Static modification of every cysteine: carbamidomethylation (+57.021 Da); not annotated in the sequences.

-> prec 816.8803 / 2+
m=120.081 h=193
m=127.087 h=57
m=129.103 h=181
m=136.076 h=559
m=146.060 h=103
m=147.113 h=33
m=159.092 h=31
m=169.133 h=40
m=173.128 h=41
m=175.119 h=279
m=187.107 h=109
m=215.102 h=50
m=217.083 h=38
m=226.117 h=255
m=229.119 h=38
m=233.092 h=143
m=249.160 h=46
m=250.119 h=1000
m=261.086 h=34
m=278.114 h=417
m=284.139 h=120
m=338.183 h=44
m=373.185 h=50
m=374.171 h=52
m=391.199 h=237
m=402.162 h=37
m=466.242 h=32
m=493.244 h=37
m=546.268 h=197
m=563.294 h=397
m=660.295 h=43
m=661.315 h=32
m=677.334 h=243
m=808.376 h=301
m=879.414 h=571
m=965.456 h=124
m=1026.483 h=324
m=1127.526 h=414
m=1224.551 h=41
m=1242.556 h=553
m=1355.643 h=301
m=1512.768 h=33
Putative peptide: NYLDTFAMNPQYR [0.99]
Modified residues: none | Formula: C73H105N19O22S | Calculated mass: 1631.7402 Da | Cleavages seen: 11 of 12 | Order taken from the database: N1-Y2
Fragment assignments:
120.081 → imm(F)
136.076 → imm(Y)
175.119 → y1
217.083 → internal-DT
226.117 → internal-PQ
229.119 → internal-LD
250.119 → a2
261.086 → b2-NH3
278.114 → b2
338.183 → y2
373.185 → b3-H2O
374.171 → b3-NH3
391.199 → b3
466.242 → y3
546.268 → y4-NH3
563.294 → y4
677.334 → y5
808.376 → y6
879.414 → y7
1026.483 → y8
1127.526 → y9
1224.551 → y10-H2O
1242.556 → y10
1355.643 → y11

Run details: Organism: Dreissena polymorpha. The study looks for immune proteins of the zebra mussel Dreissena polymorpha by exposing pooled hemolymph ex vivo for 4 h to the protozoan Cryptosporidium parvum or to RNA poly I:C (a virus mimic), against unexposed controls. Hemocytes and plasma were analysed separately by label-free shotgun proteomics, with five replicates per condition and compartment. Protease for the digest: trypsin. Acquisition was done on Q Exactive HF.